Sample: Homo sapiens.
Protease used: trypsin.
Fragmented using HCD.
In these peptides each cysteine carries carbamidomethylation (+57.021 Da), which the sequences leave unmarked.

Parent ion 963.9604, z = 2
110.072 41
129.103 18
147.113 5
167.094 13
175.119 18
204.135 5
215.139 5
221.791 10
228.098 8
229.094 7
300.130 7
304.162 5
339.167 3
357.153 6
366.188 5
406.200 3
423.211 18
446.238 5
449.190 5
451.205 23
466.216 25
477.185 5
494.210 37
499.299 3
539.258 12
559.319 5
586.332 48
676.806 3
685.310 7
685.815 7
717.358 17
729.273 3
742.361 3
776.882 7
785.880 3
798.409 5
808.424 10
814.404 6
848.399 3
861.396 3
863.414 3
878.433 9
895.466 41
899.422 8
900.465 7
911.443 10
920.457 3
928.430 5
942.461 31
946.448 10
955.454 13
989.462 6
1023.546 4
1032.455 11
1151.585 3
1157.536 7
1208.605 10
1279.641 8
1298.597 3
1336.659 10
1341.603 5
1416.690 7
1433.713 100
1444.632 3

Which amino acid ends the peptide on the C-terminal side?
R, that is, arginine.

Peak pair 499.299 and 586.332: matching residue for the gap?
The spacing of 87.033 matches serine (S), whose residue mass is 87.032.

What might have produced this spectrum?
1. [Carbamyl]-GAGAGHPGAGGAQPPDSPAGVR - 0.99

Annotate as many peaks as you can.
immonium H 110.07 | y(1) 175.12 | b(3) 229.09 | b(4) 300.13 | b(5) 357.15 | a(6) 466.22 | b(6) 494.21 | y(5) 499.30 | y(6) 586.33 | y(16) 2+ 717.36 | y(17)-H2O 2+ 776.88 | y(17) 2+ 785.88 | y(8) 798.41 | y(18) 2+ 814.40 | y(20) 2+ 878.43 | y(9) 895.47 | parent-NH3 2+ 955.45 | b(13) 1032.46 | y(12) 1151.59 | y(13) 1208.61 | y(14) 1279.64 | y(15) 1336.66 | b(16) 1341.60 | y(16)-NH3 1416.69 | y(16) 1433.71